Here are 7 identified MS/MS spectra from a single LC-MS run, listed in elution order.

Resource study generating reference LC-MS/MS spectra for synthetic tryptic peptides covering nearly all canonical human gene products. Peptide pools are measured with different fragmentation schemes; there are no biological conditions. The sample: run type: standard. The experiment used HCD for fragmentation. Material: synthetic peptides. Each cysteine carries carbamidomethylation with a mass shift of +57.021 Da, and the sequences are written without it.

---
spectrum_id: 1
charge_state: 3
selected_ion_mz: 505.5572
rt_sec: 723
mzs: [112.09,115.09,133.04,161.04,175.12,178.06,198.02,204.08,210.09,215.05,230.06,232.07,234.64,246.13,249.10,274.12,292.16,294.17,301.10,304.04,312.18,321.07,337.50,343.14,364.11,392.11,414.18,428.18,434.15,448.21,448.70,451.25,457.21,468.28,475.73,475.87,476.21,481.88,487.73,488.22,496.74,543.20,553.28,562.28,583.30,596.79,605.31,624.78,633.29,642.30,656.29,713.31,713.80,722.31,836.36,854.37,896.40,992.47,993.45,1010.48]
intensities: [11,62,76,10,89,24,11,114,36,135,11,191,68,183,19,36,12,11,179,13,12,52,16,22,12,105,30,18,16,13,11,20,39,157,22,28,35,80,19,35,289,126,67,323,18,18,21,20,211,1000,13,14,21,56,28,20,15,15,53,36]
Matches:
* ACCIPSNEDHRR (very high)
Fragment assignments: 112.09 imm(R-NH3), 133.04 imm(C(cam)), 175.12 y1+, 204.08 a2+, 232.07 b2+, 234.64 y3++, 246.13 CI-CO internal, 274.12 CI internal, 292.16 y4++, 294.17 HR internal, 321.07 CC internal, 364.11 a3+, 392.11 b3+, 428.18 PSNE internal, 434.15 CCI internal, 448.21 y7-H2O++, 448.70 y7-NH3++, 451.25 y3-NH3+, 457.21 y7++, 468.28 y3+, 481.88 y11+++, 496.74 y8-H2O++, 543.20 PSNED internal, 553.28 y9-H2O++, 562.28 y9++, 583.30 y4+, 633.29 y10-H2O++, 642.30 y10++, 713.31 y11-H2O++, 713.80 y11-NH3++, 722.31 y11++, 896.40 y7-NH3+, 992.47 y8-H2O+, 993.45 y8-NH3+, 1010.48 y8+

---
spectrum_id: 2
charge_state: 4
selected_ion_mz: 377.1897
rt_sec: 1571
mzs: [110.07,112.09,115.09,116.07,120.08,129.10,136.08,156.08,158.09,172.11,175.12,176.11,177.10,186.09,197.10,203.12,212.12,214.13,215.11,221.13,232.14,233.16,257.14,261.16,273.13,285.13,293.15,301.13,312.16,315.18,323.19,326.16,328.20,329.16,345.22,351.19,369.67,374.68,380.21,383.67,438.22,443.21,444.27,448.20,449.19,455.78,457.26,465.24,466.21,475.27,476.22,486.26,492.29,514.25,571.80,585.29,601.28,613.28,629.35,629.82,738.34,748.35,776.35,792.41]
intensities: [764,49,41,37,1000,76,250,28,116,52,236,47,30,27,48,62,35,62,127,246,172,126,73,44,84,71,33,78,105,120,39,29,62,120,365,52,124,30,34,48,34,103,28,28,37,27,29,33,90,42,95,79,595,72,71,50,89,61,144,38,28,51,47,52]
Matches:
* TFDGRHYHFLGR (very high)
Fragment assignments: 110.07 imm(H), 112.09 imm(R-NH3), 120.08 imm(F), 136.08 imm(Y), 158.09 y1-NH3+, 175.12 y1+, 214.13 y2-H2O+, 215.11 y2-NH3+, 221.13 a2+, 232.14 y2+, 233.16 FL-CO internal, 257.14 HF-CO internal, 261.16 FL internal, 273.13 HY-CO internal, 285.13 HF internal, 301.13 HY internal, 315.18 y5++, 328.20 y3-NH3+, 329.16 DGR internal, 345.22 y3+, 351.19 GRH internal, 465.24 y7++, 466.21 DGRH internal, 475.27 y4-NH3+, 476.22 FDGR internal, 492.29 y4+, 514.25 GRHY internal, 571.80 y9++, 629.35 y5+, 792.41 y6+

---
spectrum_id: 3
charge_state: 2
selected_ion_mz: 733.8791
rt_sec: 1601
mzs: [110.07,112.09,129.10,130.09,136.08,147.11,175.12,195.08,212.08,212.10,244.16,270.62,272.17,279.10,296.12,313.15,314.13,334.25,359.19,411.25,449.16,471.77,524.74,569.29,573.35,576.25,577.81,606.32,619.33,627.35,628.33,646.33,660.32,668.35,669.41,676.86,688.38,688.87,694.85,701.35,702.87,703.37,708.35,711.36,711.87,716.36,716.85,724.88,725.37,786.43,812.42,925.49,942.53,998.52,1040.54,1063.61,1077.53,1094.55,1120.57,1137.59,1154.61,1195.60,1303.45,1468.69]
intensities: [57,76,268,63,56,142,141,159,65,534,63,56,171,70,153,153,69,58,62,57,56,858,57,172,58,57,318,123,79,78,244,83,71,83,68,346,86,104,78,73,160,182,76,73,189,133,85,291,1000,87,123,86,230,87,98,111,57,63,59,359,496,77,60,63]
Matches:
* NPTPDLCIQRPR (very high)
Fragment assignments: 112.09 imm(R-NH3), 175.12 y1+, 195.08 b2-NH3+, 212.10 b2+, 272.17 y2+, 296.12 b3-NH3+, 313.15 b3+, 314.13 TPD internal, 411.25 y3-NH3+, 471.77 y7++, 569.29 y9-NH3++, 577.81 y9++, 619.33 y10-H2O++, 628.33 y10++, 668.35 y11-NH3++, 669.41 y5+, 676.86 y11++, 724.88 precursor-H2O++, 725.37 precursor-NH3++, 812.42 y6-NH3+, 925.49 y7-NH3+, 942.53 y7+, 1137.59 y9-NH3+, 1154.61 y9+

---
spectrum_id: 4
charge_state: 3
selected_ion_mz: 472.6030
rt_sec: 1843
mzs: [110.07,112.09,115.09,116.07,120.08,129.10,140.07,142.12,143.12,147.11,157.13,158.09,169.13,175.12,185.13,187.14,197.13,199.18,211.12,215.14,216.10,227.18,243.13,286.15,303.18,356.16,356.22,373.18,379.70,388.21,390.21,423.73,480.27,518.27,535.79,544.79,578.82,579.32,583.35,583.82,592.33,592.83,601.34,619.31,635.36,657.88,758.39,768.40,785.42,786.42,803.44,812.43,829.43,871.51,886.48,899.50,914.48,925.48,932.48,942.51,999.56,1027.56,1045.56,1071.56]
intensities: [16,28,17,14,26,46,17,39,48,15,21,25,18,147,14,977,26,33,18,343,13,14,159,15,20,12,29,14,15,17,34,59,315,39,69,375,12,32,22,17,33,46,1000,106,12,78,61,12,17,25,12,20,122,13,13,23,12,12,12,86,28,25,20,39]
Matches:
* TLLELARTQSQR (very high)
Fragment assignments: 112.09 imm(R-NH3), 157.13 LA-CO internal, 158.09 y1-NH3+, 175.12 y1+, 185.13 LA internal, 187.14 a2+, 197.13 b2-H2O+, 199.18 LL-CO internal, 215.14 b2+, 216.10 QS internal, 227.18 LL internal, 243.13 LE internal, 286.15 y2-NH3+, 303.18 y2+, 356.22 LLE internal, 373.18 y3-NH3+, 379.70 y6-NH3++, 388.21 y6++, 390.21 y3+, 423.73 y7++, 480.27 y8++, 518.27 y4+, 535.79 y9-H2O++, 544.79 y9++, 592.33 y10-H2O++, 592.83 y10-NH3++, 601.34 y10++, 619.31 y5+, 657.88 y11++, 758.39 y6-NH3+, 829.43 y7-NH3+, 942.51 y8-NH3+, 1071.56 y9-NH3+

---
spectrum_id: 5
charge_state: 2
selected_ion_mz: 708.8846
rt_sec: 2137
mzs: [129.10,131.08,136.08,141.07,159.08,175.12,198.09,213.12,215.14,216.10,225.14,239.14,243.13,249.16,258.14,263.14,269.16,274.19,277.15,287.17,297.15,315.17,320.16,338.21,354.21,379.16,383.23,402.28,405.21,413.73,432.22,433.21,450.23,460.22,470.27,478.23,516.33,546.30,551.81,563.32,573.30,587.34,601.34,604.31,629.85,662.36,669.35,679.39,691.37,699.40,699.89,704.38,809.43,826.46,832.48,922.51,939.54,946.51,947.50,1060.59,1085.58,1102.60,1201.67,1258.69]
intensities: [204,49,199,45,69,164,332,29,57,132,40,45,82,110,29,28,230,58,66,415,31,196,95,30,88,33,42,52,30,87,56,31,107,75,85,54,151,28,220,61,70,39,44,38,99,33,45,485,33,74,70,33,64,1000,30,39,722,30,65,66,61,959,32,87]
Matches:
* GTGVYLFYNKVR (very high)
Fragment assignments: 131.08 a2+, 136.08 imm(Y), 141.07 b2-H2O+, 159.08 b2+, 175.12 y1+, 198.09 b3-H2O+, 216.10 b3+, 249.16 YL-CO internal, 258.14 TGV internal, 263.14 VY internal, 274.19 y2+, 277.15 YL internal, 287.17 a4+, 297.15 b4-H2O+, 315.17 b4+, 320.16 GVY internal, 402.28 y3+, 413.73 y6++, 450.23 a5+, 460.22 b5-H2O+, 470.27 y7++, 478.23 b5+, 516.33 y4+, 551.81 y8++, 573.30 b6-H2O+, 601.34 y9++, 629.85 y10++, 662.36 y5-NH3+, 679.39 y5+, 809.43 y6-NH3+, 826.46 y6+, 922.51 y7-NH3+, 939.54 y7+, 1085.58 y8-NH3+, 1102.60 y8+, 1201.67 y9+, 1258.69 y10+

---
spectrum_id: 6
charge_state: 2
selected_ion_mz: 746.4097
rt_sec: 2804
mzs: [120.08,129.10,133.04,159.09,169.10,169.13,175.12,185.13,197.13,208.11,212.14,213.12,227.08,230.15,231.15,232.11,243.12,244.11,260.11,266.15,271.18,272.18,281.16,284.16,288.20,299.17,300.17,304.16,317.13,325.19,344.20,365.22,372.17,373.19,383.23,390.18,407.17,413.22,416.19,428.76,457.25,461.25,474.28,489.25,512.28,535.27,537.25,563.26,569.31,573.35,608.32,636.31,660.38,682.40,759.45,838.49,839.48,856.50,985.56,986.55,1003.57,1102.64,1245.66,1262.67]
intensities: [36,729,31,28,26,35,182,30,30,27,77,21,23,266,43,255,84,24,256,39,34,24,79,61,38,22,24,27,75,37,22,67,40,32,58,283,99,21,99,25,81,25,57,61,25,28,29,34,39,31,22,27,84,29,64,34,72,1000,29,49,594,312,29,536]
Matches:
* TKCVFPVSVWLR (very high)
Fragment assignments: 120.08 imm(F), 133.04 imm(C(cam)), 159.09 imm(W), 169.13 PV-CO internal, 175.12 y1+, 197.13 PV internal, 212.14 b2-H2O+, 213.12 b2-NH3+, 230.15 b2+, 231.15 b2+ isotope, 232.11 CV-CO internal, 260.11 CV internal, 266.15 PVS-H2O internal, 271.18 y2-NH3+, 272.18 WL-CO internal, 284.16 PVS internal, 288.20 y2+, 300.17 WL internal, 344.20 VFP internal, 372.17 b3-H2O+, 383.23 PVSV internal, 390.18 b3+, 407.17 CVF internal, 428.76 y7++, 457.25 y3-NH3+, 461.25 a4+, 474.28 y3+, 489.25 b4+, 535.27 KCVF internal, 569.31 PVSVW internal, 573.35 y4+, 608.32 a5+, 636.31 b5+, 660.38 y5+, 682.40 PVSVWL internal, 759.45 y6+, 838.49 y7-H2O+, 839.48 y7-NH3+, 856.50 y7+, 985.56 y8-H2O+, 986.55 y8-NH3+, 1003.57 y8+, 1102.64 y9+, 1262.67 y10+

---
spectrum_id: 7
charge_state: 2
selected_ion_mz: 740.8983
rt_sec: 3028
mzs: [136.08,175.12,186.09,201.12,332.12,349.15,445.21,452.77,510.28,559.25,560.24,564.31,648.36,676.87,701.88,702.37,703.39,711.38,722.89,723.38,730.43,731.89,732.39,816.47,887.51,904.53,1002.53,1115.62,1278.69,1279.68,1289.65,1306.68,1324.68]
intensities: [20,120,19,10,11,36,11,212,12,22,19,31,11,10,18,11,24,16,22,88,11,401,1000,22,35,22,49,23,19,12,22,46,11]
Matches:
* QGYLDALRFLER (very high)
Fragment assignments: 136.08 imm(Y), 175.12 y1+, 186.09 b2+, 332.12 b3-NH3+, 349.15 b3+, 445.21 b4-NH3+, 452.77 y7++, 510.28 y8++, 559.25 b5-H2O+, 560.24 b5-NH3+, 564.31 y4+, 648.36 y10++, 676.87 y11++, 703.39 y5-NH3+, 731.89 precursor-H2O++, 732.39 precursor-NH3++, 816.47 y6-NH3+, 887.51 y7-NH3+, 904.53 y7+, 1002.53 y8-NH3+, 1115.62 y9-NH3+, 1278.69 y10-NH3+, 1289.65 b11-NH3+, 1306.68 b11+